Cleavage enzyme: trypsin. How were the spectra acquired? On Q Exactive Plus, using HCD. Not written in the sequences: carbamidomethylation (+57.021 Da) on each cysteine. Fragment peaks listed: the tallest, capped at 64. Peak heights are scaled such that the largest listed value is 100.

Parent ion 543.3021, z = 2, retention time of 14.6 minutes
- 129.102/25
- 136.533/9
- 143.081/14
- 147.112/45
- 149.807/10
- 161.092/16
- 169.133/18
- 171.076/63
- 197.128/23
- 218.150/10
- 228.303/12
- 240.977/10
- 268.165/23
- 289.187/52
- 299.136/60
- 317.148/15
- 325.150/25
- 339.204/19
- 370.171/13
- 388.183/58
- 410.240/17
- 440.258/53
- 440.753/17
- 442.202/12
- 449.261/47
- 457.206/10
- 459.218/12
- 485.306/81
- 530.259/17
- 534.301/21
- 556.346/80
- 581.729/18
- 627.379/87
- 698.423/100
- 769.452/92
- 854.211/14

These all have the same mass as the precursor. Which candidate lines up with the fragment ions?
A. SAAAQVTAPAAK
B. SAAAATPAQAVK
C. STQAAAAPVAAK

(C)

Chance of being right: 99%
Assigned peaks:
mz,ion
129.102,y1-H2O
143.081,int(AA)
147.112,y1
161.092,a2
169.133,int(PV-CO)
171.076,b2-H2O
197.128,int(PV)
218.150,y2
268.165,int(APV)
289.187,y3
299.136,b3-H2O
317.148,b3
339.204,int(AAPV)
370.171,b4-H2O
388.183,b4
440.753,y10-NH3²⁺
449.261,y10²⁺
459.218,b5
485.306,y5
530.259,b6
534.301,p-H2O²⁺
556.346,y6
627.379,y7
698.423,y8
769.452,y9